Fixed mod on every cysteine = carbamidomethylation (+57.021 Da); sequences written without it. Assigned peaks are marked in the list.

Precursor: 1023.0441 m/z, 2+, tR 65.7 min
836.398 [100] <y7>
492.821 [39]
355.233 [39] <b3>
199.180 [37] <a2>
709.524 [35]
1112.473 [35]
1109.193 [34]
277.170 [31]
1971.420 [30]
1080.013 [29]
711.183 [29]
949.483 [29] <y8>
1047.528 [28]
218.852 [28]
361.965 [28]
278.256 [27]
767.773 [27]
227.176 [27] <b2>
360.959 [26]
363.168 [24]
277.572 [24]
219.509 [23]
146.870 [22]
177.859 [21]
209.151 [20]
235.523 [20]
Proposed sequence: LIQWLEAEIIPDGWFSK - 90%
Modified residues: none
Calculated monoisotopic mass: 2044.0670 Da
Error: +3.3 ppm
Bonds covered: 4 of 16
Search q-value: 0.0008
Protein: Follistatin-related protein 1 (Fstl1, Q62356)
Position in protein: 123-139
Taxon: Mus musculus
Observed mass: 2044.074 Da
Order not fixed by the main ion series: W4-I9, P11-K17

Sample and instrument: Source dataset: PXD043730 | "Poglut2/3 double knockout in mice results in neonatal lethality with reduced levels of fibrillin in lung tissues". Taxon: Mus musculus. Proteins were digested with trypsin. Instrument: Q Exactive; fragmentation: HCD.